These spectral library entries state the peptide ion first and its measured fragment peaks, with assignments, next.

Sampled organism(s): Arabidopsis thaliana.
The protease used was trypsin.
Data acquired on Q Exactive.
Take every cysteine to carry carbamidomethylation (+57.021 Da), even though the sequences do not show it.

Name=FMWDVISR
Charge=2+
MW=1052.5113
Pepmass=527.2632
• 84.045 / 26
• 84.081 / 81
• 86.097 / 690 immonium L/I
• 91.055 / 24
• 102.055 / 25
• 104.053 / 125 immonium M
• 110.072 / 69
• 112.087 / 25 immonium R-NH3
• 120.081 / 874 immonium F
• 129.102 / 88
• 130.066 / 44
• 132.081 / 29
• 136.076 / 268
• 147.113 / 45
• 158.096 / 158
• 159.092 / 362 immonium W
• 170.060 / 46
• 175.119 / 240 y1
• 203.118 / 999
• 215.140 / 26
• 244.165 / 27
• 245.125 / 83 y2-NH3
• 251.121 / 388 a2
• 262.151 / 51 y2
• 285.085 / 41
• 302.114 / 110 int WD
• 375.236 / 72 y3
• 389.252 / 65
• 401.183 / 71 int WDV
• 474.303 / 373 y4
• 486.267 / 40
• 518.292 / 109
• 589.329 / 303 y5
• 631.375 / 119
• 674.325 / 121
• 775.407 / 495 y6
• 809.395 / 118
• 837.388 / 52
• 906.461 / 28
• 922.480 / 25
END
How sure: 99%

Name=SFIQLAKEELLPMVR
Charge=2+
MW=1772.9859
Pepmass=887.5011
• 129.103 / 250
• 130.065 / 75
• 136.076 / 163
• 159.092 / 191
• 175.119 / 217 y1
• 200.139 / 48 int AK
• 207.113 / 610 a2
• 214.097 / 133
• 214.155 / 52 int IQ-CO
• 229.099 / 89 int PM
• 235.108 / 652 b2
• 242.150 / 454 int IQ
• 330.182 / 45 b3-H2O
• 333.191 / 45
• 345.168 / 24
• 348.191 / 375 b3
• 365.220 / 23
• 458.241 / 74 b4-H2O
• 476.246 / 139 b4
• 485.256 / 139 y4-NH3
• 502.281 / 508 y4
• 615.367 / 184 y5
• 684.392 / 53
• 705.373 / 76
• 728.448 / 280 y6
• 857.489 / 338 y7
• 986.533 / 671 y8
• 988.532 / 122
• 1114.631 / 672 y9
• 1185.666 / 999 y10
• 1298.748 / 505 y11
• 1409.787 / 97 y12-NH3
• 1426.809 / 256 y12
• 1428.788 / 47
END
How sure: 99%

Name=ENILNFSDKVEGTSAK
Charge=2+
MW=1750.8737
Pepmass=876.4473
• 129.103 / 208 y1-H2O
• 130.087 / 64 y1-NH3
• 136.076 / 39
• 147.113 / 107 y1
• 175.119 / 103
• 199.071 / 72
• 200.139 / 48 y2-H2O
• 226.082 / 364 b2-H2O
• 228.134 / 72 int NI
• 235.109 / 40 int FS
• 244.093 / 999 b2
• 294.148 / 37
• 300.157 / 65
• 305.182 / 65 y3
• 311.171 / 216
• 339.167 / 142 b3-H2O
• 357.177 / 397 b3
• 400.233 / 101
• 449.166 / 58
• 463.253 / 179 y5
• 574.286 / 37 y6-H2O
• 592.294 / 215 y6
• 612.313 / 122
• 676.307 / 66
• 683.346 / 69
• 691.357 / 154 y7
• 698.365 / 46 y13++
• 747.354 / 38
• 808.382 / 38
• 809.393 / 61
• 819.461 / 110 y8
• 934.484 / 45 y9
• 1012.483 / 153
• 1021.521 / 280 y10
• 1076.467 / 38
• 1168.588 / 164 y11
• 1265.610 / 59 y12-NH3
• 1282.625 / 282 y12
• 1395.718 / 112 y13
• 1396.700 / 106
END
How sure: 99%